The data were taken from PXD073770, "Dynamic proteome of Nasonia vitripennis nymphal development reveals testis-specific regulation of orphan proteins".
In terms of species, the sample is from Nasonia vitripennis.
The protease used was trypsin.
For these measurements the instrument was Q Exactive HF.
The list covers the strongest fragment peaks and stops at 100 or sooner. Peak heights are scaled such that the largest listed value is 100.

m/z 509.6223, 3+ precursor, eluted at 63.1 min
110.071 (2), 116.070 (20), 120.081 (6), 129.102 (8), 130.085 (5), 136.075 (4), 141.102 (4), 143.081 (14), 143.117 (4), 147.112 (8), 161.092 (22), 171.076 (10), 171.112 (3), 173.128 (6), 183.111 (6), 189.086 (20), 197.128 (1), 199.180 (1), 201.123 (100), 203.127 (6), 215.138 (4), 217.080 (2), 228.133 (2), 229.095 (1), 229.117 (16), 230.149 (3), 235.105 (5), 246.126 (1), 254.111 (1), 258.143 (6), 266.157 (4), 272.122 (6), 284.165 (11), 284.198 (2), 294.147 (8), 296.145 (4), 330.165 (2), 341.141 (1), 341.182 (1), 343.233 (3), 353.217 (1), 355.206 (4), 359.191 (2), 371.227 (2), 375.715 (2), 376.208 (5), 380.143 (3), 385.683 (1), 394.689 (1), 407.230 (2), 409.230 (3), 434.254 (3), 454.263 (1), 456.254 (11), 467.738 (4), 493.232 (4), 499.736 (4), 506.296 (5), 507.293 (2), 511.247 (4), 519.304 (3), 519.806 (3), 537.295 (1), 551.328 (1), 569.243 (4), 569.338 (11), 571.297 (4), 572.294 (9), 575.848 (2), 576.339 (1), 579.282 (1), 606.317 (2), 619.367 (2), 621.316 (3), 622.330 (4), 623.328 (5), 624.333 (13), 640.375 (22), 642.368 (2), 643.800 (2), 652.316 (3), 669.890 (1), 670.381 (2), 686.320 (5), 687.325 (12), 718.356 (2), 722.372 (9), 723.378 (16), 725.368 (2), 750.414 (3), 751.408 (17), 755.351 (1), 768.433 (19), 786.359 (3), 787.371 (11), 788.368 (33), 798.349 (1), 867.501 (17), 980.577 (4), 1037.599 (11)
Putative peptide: STTSLGLVQALTAHK (confidence 0.99)
Modifications: none
Monoisotopic mass: 1525.8464 Da
Error: -0.9 ppm
Intensity explained: 35%
Cleavages seen: 12 of 14
Ions assigned: 640.375 y6; 161.092 a2; 189.086 b2; 768.433 y7; 751.408 y7-NH3; 867.501 y8; 456.254 y4; 569.338 y5; 1037.599 y10; 171.076 b2-H2O; 129.102 y1-H2O; 147.112 y1; 272.122 b3-H2O; 258.143 int SLG; 130.085 y1-NH3; 376.208 y7-NH3(2+); 355.206 y3; 266.157 y2-H2O; 980.577 y9; 519.806 y10(2+)+i; 434.254 y8(2+); 519.304 y10(2+); 110.071 Imm-H; 371.227 int SLGL; 575.848 y11(2+); 284.198 int LGL; 619.367 y12(2+); 359.191 int TSLG; 375.715 y7-H2O(2+); 669.890 y13(2+); 551.328 y5-H2O